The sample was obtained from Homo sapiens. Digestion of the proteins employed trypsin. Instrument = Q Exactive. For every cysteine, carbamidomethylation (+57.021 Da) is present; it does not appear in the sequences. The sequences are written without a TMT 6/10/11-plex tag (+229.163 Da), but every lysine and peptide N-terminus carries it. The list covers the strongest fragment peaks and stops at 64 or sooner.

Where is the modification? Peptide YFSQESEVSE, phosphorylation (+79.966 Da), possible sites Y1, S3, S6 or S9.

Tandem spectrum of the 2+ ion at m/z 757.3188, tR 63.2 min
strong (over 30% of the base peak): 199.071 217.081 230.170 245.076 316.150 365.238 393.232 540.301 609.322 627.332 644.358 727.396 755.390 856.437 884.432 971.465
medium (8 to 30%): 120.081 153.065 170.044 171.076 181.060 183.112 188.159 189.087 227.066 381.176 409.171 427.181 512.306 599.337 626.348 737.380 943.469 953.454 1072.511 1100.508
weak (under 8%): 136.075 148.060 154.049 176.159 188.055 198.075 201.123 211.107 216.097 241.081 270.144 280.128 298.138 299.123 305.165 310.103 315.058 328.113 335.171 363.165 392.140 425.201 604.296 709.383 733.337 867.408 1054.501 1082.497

Site = S9; peptide = YFSQESEVS(+79.97)E. For y(2) at 315.058, b(6) at 971.465 and b(7) at 1100.508, S9 gives a match and placement on S6 gives none. The ions b(3) at 627.332, b(4) at 755.390 and b(5) at 884.432 fit S9 and not S3. It is S9, and not Y1, that fits b(1) at 393.232, b(2) at 540.301 and b(4) at 755.390.

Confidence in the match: almost certain
Peaks accounted for:
120.08  imm. F
136.08  imm. Y
148.06  y(1)
216.10  internal SQ
217.08  y(2)-H3PO4
230.17  intact tag
315.06  y(2)
316.15  y(3)-H3PO4
363.17  internal FSQ
365.24  a(1)
393.23  b(1)
512.31  a(2)
540.30  b(2)
599.34  a(3)
609.32  b(3)-H2O
627.33  b(3)
727.40  a(4)
737.38  b(4)-H2O
755.39  b(4)
856.44  a(5)
867.41  b(5)-NH3
884.43  b(5)
943.47  a(6)
953.45  b(6)-H2O
971.47  b(6)
1072.51  a(7)
1082.50  b(7)-H2O
1100.51  b(7)